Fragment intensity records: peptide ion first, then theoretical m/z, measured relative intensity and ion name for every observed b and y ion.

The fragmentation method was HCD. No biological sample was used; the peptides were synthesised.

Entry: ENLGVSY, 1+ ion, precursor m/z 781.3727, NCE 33
182.081; 12 = y1 | 244.093; 100 = b2 | 269.113; 60 = y2 |
357.177; 24 = b3 | 368.182; 6 = y3 | 414.198; 60 = b4 |
513.267; 20 = b5 | 600.299; 4 = b6

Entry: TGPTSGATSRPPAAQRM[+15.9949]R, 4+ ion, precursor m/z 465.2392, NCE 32
159.076; 15 = b2 | 175.119; 5 = y1 | 256.129; 5 = b3 |
366.870; 3 = y9^3 | 429.563; 2 = y11^3 | 453.242; 4 = y12^3 |
471.751; 5 = y8^2 | 472.249; 31 = y13^3 | 501.260; 92 = y14^3 |
534.943; 100 = y15^3 | 549.801; 7 = y9^2 | 561.946; 2 = b17^3 |
567.293; 45 = y16^3 | 572.267; 2 = b7 | 586.301; 28 = y17^3 |
593.317; 4 = y10^2 | 643.841; 5 = y11^2 | 679.359; 3 = y12^2 |
690.847; 2 = b15^2 | 707.870; 8 = y13^2 | 751.386; 12 = y14^2 |
801.910; 8 = y15^2

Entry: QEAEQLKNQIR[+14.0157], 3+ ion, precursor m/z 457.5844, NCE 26
189.135; 6 = y1 | 258.108; 6 = b2 | 272.664; 1 = y4^2 |
302.219; 8 = y2 | 329.146; 8 = b3 | 336.711; 16 = y5^2 |
393.253; 20 = y6^2 | 430.277; 11 = y3 | 521.804; 33 = y8^2 |
544.320; 46 = y4 | 557.322; 100 = y9^2 | 621.844; 17 = y10^2 |
672.415; 15 = y5 | 785.499; 5 = y6 | 913.558; 1 = y7

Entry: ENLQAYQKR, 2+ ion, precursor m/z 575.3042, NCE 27
175.119; 25 = y1 | 244.093; 53 = b2 | 303.214; 9 = y2 |
357.177; 20 = b3 | 397.219; 8 = y6^2 | 431.272; 19 = y3 |
453.761; 53 = y7^2 | 485.235; 7 = b4 | 510.783; 25 = y8^2 |
556.273; 6 = b5 | 594.336; 52 = y4 | 665.373; 100 = y5 |
793.432; 92 = y6 | 906.516; 35 = y7

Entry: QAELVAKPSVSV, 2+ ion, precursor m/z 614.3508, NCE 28
118.086; 9 = y1 | 200.103; 41 = b2 | 205.118; 57 = y2 |
304.187; 4 = y3 | 329.146; 39 = b3 | 442.230; 20 = b4 |
488.271; 42 = y5 | 541.298; 14 = b5 | 555.811; 7 = b11^2 |
612.335; 9 = b6 | 616.366; 29 = y6 | 687.404; 100 = y7 |
786.472; 58 = y8 | 899.556; 25 = y9 | 1023.583; 8 = b10 |
1028.599; 24 = y10

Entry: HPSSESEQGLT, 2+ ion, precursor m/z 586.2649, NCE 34
120.066; 44 = y1 | 233.150; 10 = y2 | 235.119; 61 = b2 |
322.151; 3 = b3 | 377.654; 10 = b7^2 | 409.183; 4 = b4 |
418.230; 2 = y4 | 441.683; 6 = b8^2 | 470.194; 26 = b9^2 |
538.226; 21 = b5 | 625.258; 19 = b6 | 754.300; 31 = b7 |
882.359; 12 = b8 | 939.380; 100 = b9 | 1034.464; 4 = y10 |
1052.464; 5 = b10

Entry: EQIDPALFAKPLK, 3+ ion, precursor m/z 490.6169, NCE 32
147.113; 12 = y1 | 258.108; 9 = b2 | 260.197; 2 = y2 |
352.229; 5 = y6^2 | 357.250; 26 = y3 | 408.771; 6 = y7^2 |
444.289; 4 = y8^2 | 485.345; 6 = y4 | 486.219; 3 = b4 |
492.816; 100 = y9^2 | 550.329; 31 = y10^2 | 556.382; 17 = y5 |
606.871; 9 = y11^2 | 654.309; 4 = b6 | 703.450; 45 = y6 |
767.393; 1 = b7 | 816.534; 28 = y7 | 887.571; 12 = y8 |
984.624; 9 = y9 | 1099.651; 2 = y10

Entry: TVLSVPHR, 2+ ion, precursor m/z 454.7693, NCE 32
175.119; 20 = y1 | 201.123; 46 = b2 | 254.653; 2 = y4^2 |
312.178; 2 = y2 | 314.207; 2 = b3 | 354.711; 2 = y6^2 |
401.239; 2 = b4 | 409.231; 44 = y3 | 508.299; 12 = y4 |
595.331; 54 = y5 | 708.415; 100 = y6 | 807.484; 1 = y7

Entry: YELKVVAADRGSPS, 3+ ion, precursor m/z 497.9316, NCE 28
106.050; 3 = y1 | 203.103; 39 = y2 | 293.113; 26 = b2 |
317.184; 1 = b5^2 | 345.164; 2 = y7^2 | 366.718; 3 = b6^2 |
380.683; 2 = y8^2 | 402.237; 3 = b7^2 | 406.197; 6 = b3 |
503.257; 3 = y5 | 534.292; 5 = b4 | 543.799; 6 = y11^2 |
573.319; 2 = b10^2 | 600.341; 16 = y12^2 | 601.830; 4 = b11^2 |
618.284; 15 = y6 | 633.361; 14 = b5 | 645.346; 100 = b12^2 |
664.862; 10 = y13^2 | 689.321; 29 = y7 | 693.872; 1 = b13^2 |
732.429; 7 = b6 | 760.358; 30 = y8 | 803.466; 3 = b7 |
859.427; 9 = y9 | 958.495; 7 = y10

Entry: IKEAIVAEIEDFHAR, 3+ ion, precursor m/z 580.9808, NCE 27
175.119; 9 = y1 | 192.111; 4 = y3^2 | 242.186; 42 = b2 |
246.156; 17 = y2 | 265.645; 11 = y4^2 | 323.159; 8 = y5^2 |
327.713; 1 = b6^2 | 363.231; 2 = b7^2 | 371.229; 16 = b3 |
383.215; 22 = y3 | 387.680; 15 = y6^2 | 427.753; 8 = b8^2 |
442.266; 11 = b4 | 444.222; 25 = y7^2 | 508.743; 12 = y8^2 |
530.283; 26 = y4 | 544.262; 35 = y9^2 | 548.816; 2 = b10^2 |
555.350; 15 = b5 | 593.796; 39 = y10^2 | 606.330; 2 = b11^2 |
645.310; 48 = y5 | 650.338; 22 = y11^2 | 654.419; 14 = b6 |
685.857; 31 = y12^2 | 725.456; 12 = b7 | 748.393; 1 = b13^2 |
750.378; 100 = y13^2 | 774.353; 84 = y6 | 783.912; 1 = b14^2 |
814.426; 28 = y14^2 | 854.498; 40 = b8 | 887.437; 34 = y7 |
967.582; 5 = b9 | 1016.480; 38 = y8 | 1087.517; 40 = y9 |
1096.625; 2 = b10 | 1186.585; 16 = y10 | 1211.652; 3 = b11 |
1299.669; 1 = y11